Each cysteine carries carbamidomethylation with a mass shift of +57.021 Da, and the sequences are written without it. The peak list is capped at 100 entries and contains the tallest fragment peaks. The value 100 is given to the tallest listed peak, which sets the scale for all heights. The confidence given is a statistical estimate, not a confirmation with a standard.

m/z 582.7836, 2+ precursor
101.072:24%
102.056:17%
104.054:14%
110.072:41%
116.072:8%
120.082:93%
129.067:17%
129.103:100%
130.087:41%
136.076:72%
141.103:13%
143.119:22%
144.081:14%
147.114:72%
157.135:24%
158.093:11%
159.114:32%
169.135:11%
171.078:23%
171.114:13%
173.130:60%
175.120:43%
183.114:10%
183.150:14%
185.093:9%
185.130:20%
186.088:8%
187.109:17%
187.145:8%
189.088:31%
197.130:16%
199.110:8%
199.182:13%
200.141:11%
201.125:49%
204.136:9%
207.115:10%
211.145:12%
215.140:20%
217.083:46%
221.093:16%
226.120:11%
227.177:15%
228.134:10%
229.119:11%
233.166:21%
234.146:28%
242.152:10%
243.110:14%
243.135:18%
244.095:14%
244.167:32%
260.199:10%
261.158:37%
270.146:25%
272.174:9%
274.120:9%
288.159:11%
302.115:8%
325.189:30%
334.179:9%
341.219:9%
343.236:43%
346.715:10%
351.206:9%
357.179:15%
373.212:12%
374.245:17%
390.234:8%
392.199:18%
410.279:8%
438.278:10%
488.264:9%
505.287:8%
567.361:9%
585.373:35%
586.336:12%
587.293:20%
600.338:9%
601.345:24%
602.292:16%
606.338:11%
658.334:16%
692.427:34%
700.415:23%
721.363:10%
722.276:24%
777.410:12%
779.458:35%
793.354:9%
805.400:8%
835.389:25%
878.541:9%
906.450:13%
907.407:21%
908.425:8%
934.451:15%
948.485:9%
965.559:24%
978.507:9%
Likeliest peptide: TDLNDTLMNK [99%]
Monoisotopic mass: 1163.5492 Da
Mass error: +2.9 ppm
Matched intensity: 21%
Cleavages seen: 8 of 9
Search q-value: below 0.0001
Organism: Candida albicans
Observed mass: 1163.553 Da
Residues whose order the peaks leave open: T1-D2
Peak assignments: 129.103 y1-18, 147.114 y1, 217.083 b2, 130.087 y1-17, 261.158 y2, 189.088 a2, 835.389 y7, 392.199 y3, 104.054 Imm-M, 606.338 y5, 721.363 y6, 948.485 y8, 488.264 y4-17, 505.287 y4

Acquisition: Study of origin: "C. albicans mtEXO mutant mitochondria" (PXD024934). The sample was taken from Candida albicans. Sample details: material: isolated mitochondria; extract: FASP trypsin digest. Protease: trypsin. Fragmentation was carried out by HCD, with LTQ Orbitrap Elite as the instrument.